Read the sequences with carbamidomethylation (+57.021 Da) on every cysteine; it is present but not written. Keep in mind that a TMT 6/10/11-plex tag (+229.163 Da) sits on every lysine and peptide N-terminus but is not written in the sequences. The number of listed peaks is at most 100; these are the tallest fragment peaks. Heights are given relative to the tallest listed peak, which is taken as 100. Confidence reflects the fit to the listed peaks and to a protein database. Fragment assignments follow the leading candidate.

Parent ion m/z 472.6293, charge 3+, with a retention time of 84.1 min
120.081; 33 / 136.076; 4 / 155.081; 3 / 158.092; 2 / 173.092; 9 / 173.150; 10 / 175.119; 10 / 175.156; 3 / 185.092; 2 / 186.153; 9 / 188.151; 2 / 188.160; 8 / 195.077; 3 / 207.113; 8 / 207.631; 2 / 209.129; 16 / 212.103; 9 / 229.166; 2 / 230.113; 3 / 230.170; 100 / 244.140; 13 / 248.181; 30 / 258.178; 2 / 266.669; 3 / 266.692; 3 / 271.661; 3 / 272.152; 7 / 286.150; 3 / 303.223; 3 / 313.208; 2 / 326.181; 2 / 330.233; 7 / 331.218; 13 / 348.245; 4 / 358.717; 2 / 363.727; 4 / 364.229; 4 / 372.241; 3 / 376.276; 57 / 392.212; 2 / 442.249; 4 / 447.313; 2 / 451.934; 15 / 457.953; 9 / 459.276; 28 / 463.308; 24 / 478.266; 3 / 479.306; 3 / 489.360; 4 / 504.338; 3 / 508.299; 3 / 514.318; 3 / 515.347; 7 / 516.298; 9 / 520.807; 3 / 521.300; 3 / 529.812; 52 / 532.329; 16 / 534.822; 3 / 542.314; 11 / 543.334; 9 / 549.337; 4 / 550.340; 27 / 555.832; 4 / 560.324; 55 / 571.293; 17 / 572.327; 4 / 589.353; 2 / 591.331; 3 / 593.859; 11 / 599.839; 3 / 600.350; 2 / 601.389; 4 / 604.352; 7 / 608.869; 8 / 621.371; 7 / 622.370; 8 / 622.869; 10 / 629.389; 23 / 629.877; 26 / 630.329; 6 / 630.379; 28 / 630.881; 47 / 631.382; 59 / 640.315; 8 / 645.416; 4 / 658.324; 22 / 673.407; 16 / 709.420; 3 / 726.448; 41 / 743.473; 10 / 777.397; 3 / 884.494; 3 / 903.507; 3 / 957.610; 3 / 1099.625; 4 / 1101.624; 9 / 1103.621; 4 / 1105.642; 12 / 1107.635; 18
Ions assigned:
ion	m/z
y1 +K	376.28
y2++ +R	266.69
y4 +PN	743.47
y4++	372.24
y6 +TL	957.61
y6++	479.31
y7++ +Q	543.33
b1 +T	331.22
b2 +Q	459.28
b3 +T	560.32
b4 +L	673.41
b7++ +PNR	520.81
y2-NH3	515.35
y2-NH3++	258.18
y3-NH3	629.39
y4-NH3	726.45
y4-NH3++	363.73
y7-NH3++	534.82
b2-NH3	442.25
b3-H2O	542.31
a1	303.22
a3	532.33
a4	645.42
tag ion	230.17
Proposed sequence: TQTLPNRK
Match confidence: near certain, 99%
Monoisotopic mass: 1414.8662 Da
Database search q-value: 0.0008
From protein: Rho GTPase-activating protein 25 (ARHGAP25, P42331)
Residues: 440-447
Taxon: Homo sapiens
Observed mass: 1414.866 Da
Order not fixed by the main ion series: P5-N6

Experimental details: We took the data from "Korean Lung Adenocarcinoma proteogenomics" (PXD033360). The sample originates from Homo sapiens. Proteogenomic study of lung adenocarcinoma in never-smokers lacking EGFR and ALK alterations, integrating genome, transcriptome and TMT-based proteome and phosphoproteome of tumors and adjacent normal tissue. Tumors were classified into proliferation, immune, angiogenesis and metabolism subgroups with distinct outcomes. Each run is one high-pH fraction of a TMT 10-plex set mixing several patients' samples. Conditions of this sample: material: lung tissue; clinical group: never-smoker lung adenocarcinoma without EGFR or ALK alteration; extract: tryptic peptides, high-pH reversed-phase fraction, global proteome; fraction: 7. The proteins were cleaved with trypsin. Fragment spectra were generated by HCD and measured on Q Exactive.